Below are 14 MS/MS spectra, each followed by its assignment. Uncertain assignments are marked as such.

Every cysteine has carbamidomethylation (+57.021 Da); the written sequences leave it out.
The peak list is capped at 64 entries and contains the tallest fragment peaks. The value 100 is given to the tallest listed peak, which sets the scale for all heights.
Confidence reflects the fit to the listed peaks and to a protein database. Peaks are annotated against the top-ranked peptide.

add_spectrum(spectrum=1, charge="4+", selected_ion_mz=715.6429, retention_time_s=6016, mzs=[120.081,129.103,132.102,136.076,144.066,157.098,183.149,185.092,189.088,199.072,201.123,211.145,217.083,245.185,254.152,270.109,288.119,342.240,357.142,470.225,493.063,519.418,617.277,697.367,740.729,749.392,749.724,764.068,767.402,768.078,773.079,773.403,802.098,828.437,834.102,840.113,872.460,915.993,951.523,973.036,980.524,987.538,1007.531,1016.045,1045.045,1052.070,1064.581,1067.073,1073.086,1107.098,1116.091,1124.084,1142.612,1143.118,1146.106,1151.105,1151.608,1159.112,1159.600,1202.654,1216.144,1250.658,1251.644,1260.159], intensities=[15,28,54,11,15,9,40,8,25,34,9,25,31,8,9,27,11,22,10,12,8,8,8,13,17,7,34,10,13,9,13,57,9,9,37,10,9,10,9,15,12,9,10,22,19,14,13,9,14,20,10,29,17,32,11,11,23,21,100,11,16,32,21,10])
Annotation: 132.102 = y_1; 245.185 = y_2; 342.240 = y_3; 217.083 = b_2; 288.119 = b_3; 617.277 = b_6; 987.538 = b_17^2; 1045.045 = b_18^2; 1124.084 = b_20^2; 749.724 = b_20^3; 1159.600 = b_21^2; 773.403 = b_21^3; 1216.144 = b_22^2; 840.113 = b_23^3; 872.460 = b_24^3; 199.072 = b_2-H2O; 270.109 = b_3-H2O; 357.142 = b_4-H2O; 470.225 = b_5-H2O; 1250.658 = b_23-H2O^2; 189.088 = a_2; 157.098 = internal-SP-CO; 183.149 = internal-PI-CO; 185.092 = internal-SP; 201.123 = internal-SL; 211.145 = internal-PI; 136.076 = Y immonium
Call: DTASLELLKEYKTERPVN[Deamidated]SAALSPIL
Estimated confidence: favoured

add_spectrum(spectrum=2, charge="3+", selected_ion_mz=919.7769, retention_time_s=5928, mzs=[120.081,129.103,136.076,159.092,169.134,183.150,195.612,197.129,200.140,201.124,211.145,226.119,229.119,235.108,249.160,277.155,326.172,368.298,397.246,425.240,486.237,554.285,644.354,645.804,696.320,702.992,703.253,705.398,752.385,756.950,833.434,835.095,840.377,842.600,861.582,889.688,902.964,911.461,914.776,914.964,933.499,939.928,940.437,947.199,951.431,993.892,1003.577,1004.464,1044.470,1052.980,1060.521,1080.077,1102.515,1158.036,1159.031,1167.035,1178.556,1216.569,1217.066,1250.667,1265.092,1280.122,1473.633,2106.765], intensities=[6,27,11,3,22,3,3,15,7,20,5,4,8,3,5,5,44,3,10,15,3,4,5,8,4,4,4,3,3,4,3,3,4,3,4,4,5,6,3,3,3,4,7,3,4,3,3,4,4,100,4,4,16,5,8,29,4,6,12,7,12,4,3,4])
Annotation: 644.354 = y_5; 645.804 = y_10^2; 939.928 = y_15^2; 1052.980 = y_17^2; 1102.515 = y_18^2; 1167.035 = y_19^2; 1216.569 = y_20^2; 1265.092 = y_21^2; 229.119 = b_2; 326.172 = b_3; 425.240 = b_4; 554.285 = b_5; 1044.470 = y_17-NH3^2; 1158.036 = y_19-H2O^2; 940.437 = b_16-H2O^2; 201.124 = a_2; 397.246 = a_4; 169.134 = internal-PV-CO; 183.150 = internal-LP-CO; 197.129 = internal-PV; 211.145 = internal-LP; 159.092 = W immonium; 1217.066 = y_20^2 13C
Call: DLPVEVPETVSWDCNRSEPWRVS
Estimated confidence: probable
Intensity explained: 65%; Cleavages seen: 8 of 22

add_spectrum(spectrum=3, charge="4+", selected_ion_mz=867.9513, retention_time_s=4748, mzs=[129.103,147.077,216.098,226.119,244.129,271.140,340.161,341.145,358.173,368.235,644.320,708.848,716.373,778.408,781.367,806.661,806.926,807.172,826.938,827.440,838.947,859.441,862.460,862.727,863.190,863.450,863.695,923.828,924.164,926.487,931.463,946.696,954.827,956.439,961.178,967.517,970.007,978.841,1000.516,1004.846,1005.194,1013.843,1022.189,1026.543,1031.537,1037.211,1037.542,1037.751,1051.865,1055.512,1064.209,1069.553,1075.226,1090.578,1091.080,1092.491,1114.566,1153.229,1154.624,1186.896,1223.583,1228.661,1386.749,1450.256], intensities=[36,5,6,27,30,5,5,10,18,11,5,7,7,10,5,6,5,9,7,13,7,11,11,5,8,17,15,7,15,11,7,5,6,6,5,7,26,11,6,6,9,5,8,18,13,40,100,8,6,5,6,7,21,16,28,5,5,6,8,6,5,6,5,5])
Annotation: 368.235 = y_5^2; 826.938 = y_13^2; 862.460 = y_14^2; 926.487 = y_15^2; 970.007 = y_16^2; 1026.543 = y_17^2; 1090.578 = y_18^2; 1154.624 = y_19^2; 923.828 = y_23^3; 1004.846 = y_25^3; 1037.211 = y_26^3; 1075.226 = y_27^3; 244.129 = b_2; 358.173 = b_3; 644.320 = b_11^2; 226.119 = b_2-H2O; 340.161 = b_3-H2O; 341.145 = b_3-NH3; 863.190 = p-NH3^4; 827.440 = y_13^2 13C; 924.164 = y_23^3 13C; 1037.542 = y_26^3 13C; 1091.080 = y_18^2 13C
Call: DKNPNEGEKFKQISQAYEVLSNPDKRRIY with an M+2 precursor
Estimated confidence: probable
Intensity explained: 58%; Cleavages seen: 12 of 28

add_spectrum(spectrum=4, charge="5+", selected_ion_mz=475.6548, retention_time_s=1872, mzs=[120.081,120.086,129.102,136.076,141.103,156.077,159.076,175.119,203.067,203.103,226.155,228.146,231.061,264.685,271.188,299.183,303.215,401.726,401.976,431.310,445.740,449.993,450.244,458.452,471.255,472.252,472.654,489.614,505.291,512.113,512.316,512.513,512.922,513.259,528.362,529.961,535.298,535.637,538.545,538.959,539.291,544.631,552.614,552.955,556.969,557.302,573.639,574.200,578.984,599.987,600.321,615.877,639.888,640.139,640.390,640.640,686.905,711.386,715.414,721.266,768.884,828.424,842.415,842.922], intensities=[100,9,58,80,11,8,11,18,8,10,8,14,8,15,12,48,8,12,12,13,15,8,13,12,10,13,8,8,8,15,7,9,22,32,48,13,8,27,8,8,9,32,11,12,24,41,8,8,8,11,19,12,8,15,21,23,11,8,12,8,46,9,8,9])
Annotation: 175.119 = y_1; 303.215 = y_2; 431.310 = y_3; 528.362 = y_4; 264.685 = y_4^2; 557.302 = y_9^2; 544.631 = y_14^3; 573.639 = y_15^3; 450.244 = b_12^3; 768.884 = b_14^2; 512.922 = b_14^3; 842.415 = b_15^2; 472.252 = p-NH3^5; 159.076 = internal-SA; 226.155 = internal-PK; 120.081 = F immonium; 136.076 = Y immonium; 513.259 = b_14^3 13C; 842.922 = b_15^2 13C
Call: SHRKFSAPRHGSMGFYPKKR
Estimated confidence: secure
Intensity explained: 46%; Cleavages seen: 10 of 19

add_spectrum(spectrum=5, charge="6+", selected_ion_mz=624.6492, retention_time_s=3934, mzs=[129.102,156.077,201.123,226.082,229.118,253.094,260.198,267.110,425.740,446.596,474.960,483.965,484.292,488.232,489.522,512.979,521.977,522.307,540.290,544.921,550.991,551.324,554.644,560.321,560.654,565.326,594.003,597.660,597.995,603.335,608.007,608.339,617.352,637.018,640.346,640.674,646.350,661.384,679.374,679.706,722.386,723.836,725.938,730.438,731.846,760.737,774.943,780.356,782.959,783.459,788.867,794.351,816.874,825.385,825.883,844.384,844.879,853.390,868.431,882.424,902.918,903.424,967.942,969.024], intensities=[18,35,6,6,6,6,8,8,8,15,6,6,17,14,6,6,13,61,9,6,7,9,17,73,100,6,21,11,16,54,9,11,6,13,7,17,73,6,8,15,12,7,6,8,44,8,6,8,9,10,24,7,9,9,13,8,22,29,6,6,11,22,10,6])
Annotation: 156.077 = y_1; 540.290 = y_4; 731.846 = y_11^2; 488.232 = y_11^3; 788.867 = y_12^2; 853.390 = y_13^2; 902.918 = y_14^2; 446.596 = b_12^3; 725.938 = b_13^2; 484.292 = b_13^3; 782.959 = b_14^2; 522.307 = b_14^3; 560.321 = b_15^3; 603.335 = b_16^3; 969.024 = b_17^2; 646.350 = b_17^3; 679.374 = b_18^3; 722.386 = b_19^3; 267.110 = y_2-NH3; 780.356 = y_12-NH3^2; 844.384 = y_13-H2O^2; 844.879 = y_13-NH3^2; 201.123 = internal-EV-CO; 229.118 = internal-EV; 560.654 = b_15^3 13C; 679.706 = b_18^3 13C; 783.459 = b_14^2 13C; 903.424 = y_14^2 13C
Call: DVRSNRVRALLGLNNEEVENPNYRNYDKQQH with an M+2 precursor
Estimated confidence: probable
Intensity explained: 68%; Cleavages seen: 11 of 30

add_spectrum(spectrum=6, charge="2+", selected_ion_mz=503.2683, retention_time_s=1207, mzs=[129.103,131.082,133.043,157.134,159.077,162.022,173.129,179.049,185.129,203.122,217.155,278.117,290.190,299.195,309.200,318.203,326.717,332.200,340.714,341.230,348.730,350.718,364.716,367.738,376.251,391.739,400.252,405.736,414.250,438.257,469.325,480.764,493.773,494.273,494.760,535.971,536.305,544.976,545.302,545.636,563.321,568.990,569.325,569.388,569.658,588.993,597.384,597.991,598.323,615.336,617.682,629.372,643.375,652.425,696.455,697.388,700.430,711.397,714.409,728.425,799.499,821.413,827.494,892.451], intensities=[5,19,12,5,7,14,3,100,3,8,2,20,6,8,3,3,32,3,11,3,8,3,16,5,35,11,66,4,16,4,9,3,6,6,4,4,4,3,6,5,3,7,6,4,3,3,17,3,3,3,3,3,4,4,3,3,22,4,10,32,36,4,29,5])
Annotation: 179.049 = y_1; 278.117 = y_2; 821.413 = y_6; 892.451 = y_7; 185.129 = b_2; 341.230 = b_3; 469.325 = b_4; 597.384 = b_5; 299.195 = b_5^2; 728.425 = b_6; 364.716 = b_6^2; 827.494 = b_7; 414.250 = b_7^2; 290.190 = b_5-H2O^2; 711.397 = b_6-NH3; 405.736 = b_7-NH3^2; 157.134 = a_2; 569.388 = a_5; 700.430 = a_6; 799.499 = a_7; 494.760 = p-NH3^2; 133.043 = C(cam) immonium
Call: LARKQMVC
Estimated confidence: secure
Intensity explained: 52%; Cleavages seen: 7 of 7

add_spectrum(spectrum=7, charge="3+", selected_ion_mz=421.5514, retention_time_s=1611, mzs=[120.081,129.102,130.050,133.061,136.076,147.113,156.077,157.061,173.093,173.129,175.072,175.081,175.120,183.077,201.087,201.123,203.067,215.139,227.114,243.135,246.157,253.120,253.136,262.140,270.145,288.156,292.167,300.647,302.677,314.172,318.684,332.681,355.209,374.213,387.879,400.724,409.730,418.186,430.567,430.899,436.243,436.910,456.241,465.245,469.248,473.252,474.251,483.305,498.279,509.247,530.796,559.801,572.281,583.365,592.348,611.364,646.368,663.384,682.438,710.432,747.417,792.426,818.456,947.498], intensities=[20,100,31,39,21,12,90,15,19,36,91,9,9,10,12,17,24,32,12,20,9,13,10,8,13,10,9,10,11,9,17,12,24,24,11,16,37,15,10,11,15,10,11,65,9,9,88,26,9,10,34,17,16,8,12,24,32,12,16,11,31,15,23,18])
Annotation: 156.077 = y_1; 227.114 = y_2; 355.209 = y_3; 483.305 = y_4; 646.368 = y_5; 747.417 = y_6; 374.213 = y_6^2; 818.456 = y_7; 409.730 = y_7^2; 947.498 = y_8; 474.251 = y_8^2; 530.796 = y_9^2; 203.067 = b_2; 400.724 = y_7-H2O^2; 465.245 = y_8-H2O^2; 175.072 = a_2; 288.156 = a_3; 173.093 = internal-AT; 173.129 = internal-SI-CO; 183.077 = internal-EA-H2O; 201.087 = internal-EA; 201.123 = internal-SI; 215.139 = internal-IE-CO; 243.135 = internal-IE; 292.167 = internal-YK; 314.172 = internal-IEA; 136.076 = Y immonium
Call: DSIEATYKKAH
Estimated confidence: secure
Intensity explained: 58%; Cleavages seen: 9 of 10

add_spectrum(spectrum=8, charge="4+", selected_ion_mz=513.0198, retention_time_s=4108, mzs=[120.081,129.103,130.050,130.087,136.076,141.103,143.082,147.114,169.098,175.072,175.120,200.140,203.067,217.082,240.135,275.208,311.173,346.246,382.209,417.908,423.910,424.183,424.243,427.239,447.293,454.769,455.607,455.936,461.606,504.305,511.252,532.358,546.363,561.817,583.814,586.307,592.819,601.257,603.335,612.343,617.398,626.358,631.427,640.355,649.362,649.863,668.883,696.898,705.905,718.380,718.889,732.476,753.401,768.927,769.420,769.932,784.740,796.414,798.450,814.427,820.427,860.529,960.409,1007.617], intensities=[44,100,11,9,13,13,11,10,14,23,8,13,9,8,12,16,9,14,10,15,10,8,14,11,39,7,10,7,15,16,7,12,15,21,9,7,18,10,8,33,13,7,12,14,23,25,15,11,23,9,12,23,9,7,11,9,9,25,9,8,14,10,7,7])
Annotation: 175.120 = y_1; 532.358 = y_4; 631.427 = y_5; 732.476 = y_6; 860.529 = y_7; 504.305 = y_8^2; 561.817 = y_9^2; 612.343 = y_10^2; 668.883 = y_11^2; 768.927 = y_13^2; 203.067 = b_2; 603.335 = y_10-H2O^2; 424.183 = b_5-H2O; 175.072 = a_2; 240.135 = internal-PAA; 311.173 = internal-PAAA; 382.209 = internal-PAAAA; 511.252 = internal-PAAAAE; 120.081 = F immonium
Call: DSPAAAAELTDFQTVTKKR
Estimated confidence: secure
Intensity explained: 30%; Cleavages seen: 11 of 18

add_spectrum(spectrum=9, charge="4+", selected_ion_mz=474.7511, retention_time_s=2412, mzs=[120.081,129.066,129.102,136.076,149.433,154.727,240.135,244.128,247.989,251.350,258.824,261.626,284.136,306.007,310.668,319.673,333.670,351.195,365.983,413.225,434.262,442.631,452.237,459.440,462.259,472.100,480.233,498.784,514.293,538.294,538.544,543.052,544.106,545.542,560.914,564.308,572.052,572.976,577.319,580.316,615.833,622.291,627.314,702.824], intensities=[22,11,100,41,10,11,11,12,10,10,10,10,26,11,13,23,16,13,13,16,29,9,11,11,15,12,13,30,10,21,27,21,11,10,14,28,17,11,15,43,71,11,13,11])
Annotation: 434.262 = y_8^2; 498.784 = y_9^2; 580.316 = y_10^2; 615.833 = y_11^2; 480.233 = b_4; 284.136 = b_5^2; 333.670 = b_6^2; 452.237 = a_4; 136.076 = Y immonium
Call: GERHSVAYESPALPRRA
Estimated confidence: probable
Intensity explained: 33%; Cleavages seen: 6 of 16

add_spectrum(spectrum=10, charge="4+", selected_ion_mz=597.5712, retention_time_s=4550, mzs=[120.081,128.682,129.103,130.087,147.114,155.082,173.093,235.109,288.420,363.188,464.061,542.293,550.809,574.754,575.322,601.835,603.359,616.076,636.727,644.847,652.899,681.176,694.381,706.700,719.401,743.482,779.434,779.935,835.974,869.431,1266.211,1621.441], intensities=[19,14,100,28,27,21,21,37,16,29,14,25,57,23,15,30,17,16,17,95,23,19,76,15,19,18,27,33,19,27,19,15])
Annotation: 147.114 = y_1; 363.188 = y_3; 550.809 = y_10^2; 644.847 = y_12^2; 694.381 = y_13^2; 779.434 = y_15^2; 835.974 = y_16^2; 129.103 = y_1-H2O; 130.087 = y_1-NH3; 542.293 = y_10-NH3^2; 173.093 = a_2; 779.935 = y_15^2 13C
Call: EADCKLLGIVSTPVRANTVSEK
Estimated confidence: probable
Intensity explained: 58%; Cleavages seen: 7 of 21

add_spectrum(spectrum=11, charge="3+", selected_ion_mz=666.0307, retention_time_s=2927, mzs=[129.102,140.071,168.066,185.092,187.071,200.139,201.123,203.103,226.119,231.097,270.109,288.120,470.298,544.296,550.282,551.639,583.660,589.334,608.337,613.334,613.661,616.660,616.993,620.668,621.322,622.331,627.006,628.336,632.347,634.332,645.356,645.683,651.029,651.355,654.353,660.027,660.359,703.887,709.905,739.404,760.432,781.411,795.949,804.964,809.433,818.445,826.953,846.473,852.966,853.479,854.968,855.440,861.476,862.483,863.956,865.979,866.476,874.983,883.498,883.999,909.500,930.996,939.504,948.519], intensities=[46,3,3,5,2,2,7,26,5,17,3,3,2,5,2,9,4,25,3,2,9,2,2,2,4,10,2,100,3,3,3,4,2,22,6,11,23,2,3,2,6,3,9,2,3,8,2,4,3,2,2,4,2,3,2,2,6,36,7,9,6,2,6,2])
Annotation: 634.332 = y_5; 781.411 = y_6; 909.500 = y_7; 883.498 = y_15^2; 589.334 = y_15^3; 632.347 = y_16^3; 231.097 = b_2; 288.120 = b_3; 544.296 = b_10^2; 608.337 = b_11^2; 709.905 = y_11-NH3^2; 760.432 = y_12-NH3^2; 795.949 = y_13-NH3^2; 846.473 = y_14-NH3^2; 874.983 = y_15-NH3^2; 939.504 = y_16-NH3^2; 270.109 = b_3-H2O; 203.103 = a_2; 660.027 = p-H2O^3; 660.359 = p-NH3^3; 883.999 = y_15^2 13C
Call: TEGTATIRTRKFMTNRL
Estimated confidence: probable
Intensity explained: 41%; Cleavages seen: 6 of 16

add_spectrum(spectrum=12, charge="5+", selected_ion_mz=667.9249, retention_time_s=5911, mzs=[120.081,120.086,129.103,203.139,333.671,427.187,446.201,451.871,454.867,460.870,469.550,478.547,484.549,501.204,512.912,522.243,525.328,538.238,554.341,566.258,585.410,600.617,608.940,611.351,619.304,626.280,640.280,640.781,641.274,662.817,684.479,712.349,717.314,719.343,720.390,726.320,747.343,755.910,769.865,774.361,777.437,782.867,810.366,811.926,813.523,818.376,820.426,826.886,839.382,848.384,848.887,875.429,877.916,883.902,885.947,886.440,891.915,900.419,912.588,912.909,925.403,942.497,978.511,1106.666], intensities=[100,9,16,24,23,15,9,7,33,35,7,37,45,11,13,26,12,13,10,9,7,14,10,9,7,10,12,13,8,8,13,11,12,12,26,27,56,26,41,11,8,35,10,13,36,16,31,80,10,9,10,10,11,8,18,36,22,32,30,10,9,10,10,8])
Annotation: 585.410 = y_5; 684.479 = y_6; 813.523 = y_7; 912.588 = y_8; 525.328 = y_9^2; 1106.666 = y_10; 611.351 = y_11^2; 720.390 = y_13^2; 755.910 = y_14^2; 820.426 = y_15^2; 885.947 = y_16^2; 942.497 = y_17^2; 538.238 = b_4; 333.671 = b_5^2; 640.280 = b_10^2; 427.187 = b_10^3; 460.870 = b_11^3; 726.320 = b_12^2; 484.549 = b_12^3; 782.867 = b_13^2; 522.243 = b_13^3; 848.384 = b_14^2; 912.909 = b_15^2; 608.940 = b_15^3; 811.926 = y_15-NH3^2; 717.314 = b_12-H2O^2; 774.361 = b_13-NH3^2; 839.382 = b_14-H2O^2; 640.781 = b_10^2 13C; 848.887 = b_14^2 13C; 886.440 = y_16^2 13C
Call: DREHKTDEMHTALMEASMDGHVEVARLLL with an M+1 precursor
Estimated confidence: secure
Intensity explained: 47%; Cleavages seen: 16 of 28

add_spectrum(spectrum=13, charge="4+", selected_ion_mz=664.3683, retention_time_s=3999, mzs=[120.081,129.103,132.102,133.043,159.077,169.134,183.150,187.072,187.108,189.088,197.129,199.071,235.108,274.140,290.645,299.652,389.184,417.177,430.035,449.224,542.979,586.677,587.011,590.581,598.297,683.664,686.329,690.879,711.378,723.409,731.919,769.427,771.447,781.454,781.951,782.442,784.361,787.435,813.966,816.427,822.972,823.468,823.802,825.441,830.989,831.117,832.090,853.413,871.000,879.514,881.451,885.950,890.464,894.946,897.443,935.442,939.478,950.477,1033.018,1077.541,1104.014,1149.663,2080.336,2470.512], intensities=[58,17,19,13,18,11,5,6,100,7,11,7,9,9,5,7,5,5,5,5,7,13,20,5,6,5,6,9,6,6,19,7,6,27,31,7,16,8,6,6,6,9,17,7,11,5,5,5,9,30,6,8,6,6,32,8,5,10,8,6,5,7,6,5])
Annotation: 132.102 = y_1; 771.447 = y_6; 1149.663 = y_9; 731.919 = y_12^2; 781.454 = y_13^2; 830.989 = y_14^2; 879.514 = y_15^2; 586.677 = y_15^3; 823.468 = y_21^3; 187.072 = b_2; 784.361 = b_7; 897.443 = b_8; 449.224 = b_8^2; 723.409 = y_12-NH3^2; 871.000 = y_15-NH3^2; 159.077 = a_2; 598.297 = internal-PNRET; 711.378 = internal-PNRETL; 587.011 = y_15^3 13C; 781.951 = y_13^2 13C; 823.802 = y_21^3 13C
Call: DAPNRETLPVVGQKQIHNRIQQL
Estimated confidence: probable
Intensity explained: 41%; Cleavages seen: 9 of 22

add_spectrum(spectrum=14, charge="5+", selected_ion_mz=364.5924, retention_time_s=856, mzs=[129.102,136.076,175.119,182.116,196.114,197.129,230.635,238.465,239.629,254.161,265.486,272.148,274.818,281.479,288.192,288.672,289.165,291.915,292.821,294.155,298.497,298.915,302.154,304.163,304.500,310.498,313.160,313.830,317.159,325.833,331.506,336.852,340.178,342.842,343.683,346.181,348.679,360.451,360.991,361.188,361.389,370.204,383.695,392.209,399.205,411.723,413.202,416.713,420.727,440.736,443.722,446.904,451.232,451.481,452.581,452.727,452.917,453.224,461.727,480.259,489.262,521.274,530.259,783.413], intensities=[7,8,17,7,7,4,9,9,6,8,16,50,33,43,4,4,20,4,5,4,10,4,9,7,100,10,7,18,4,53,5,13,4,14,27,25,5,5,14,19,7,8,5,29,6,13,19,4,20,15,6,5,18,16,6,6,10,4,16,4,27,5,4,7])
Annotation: 175.119 = y_1; 304.163 = y_2; 230.635 = y_3^2; 343.683 = y_5^2; 783.413 = y_6; 392.209 = y_6^2; 440.736 = y_7^2; 489.262 = y_8^2; 238.465 = b_5^3; 281.479 = b_6^3; 313.830 = b_7^3; 346.181 = b_8^3; 383.695 = y_6-NH3^2; 480.259 = y_8-H2O^2; 348.679 = b_5-NH3^2; 413.202 = b_6-NH3^2; 461.727 = b_7-NH3^2; 360.991 = p-H2O^5; 361.188 = p-NH3^5; 361.389 = p-NH3^5 13C
Call: ERRDREPPPPERER
Estimated confidence: secure
Intensity explained: 37%; Cleavages seen: 8 of 13

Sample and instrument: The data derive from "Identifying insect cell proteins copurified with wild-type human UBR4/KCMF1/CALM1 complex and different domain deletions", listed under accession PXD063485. The sample originates from Trichoplusia ni. Sample details: strain: High Five cells; material: purified recombinant human UBR4/KCMF1/CALM1 complex with copurified insect proteins; extract: HisTrap affinity and size-exclusion purification. Proteins were proteolysed with Asp-N. Recorded with HCD fragmentation (instrument: Orbitrap Exploris 480).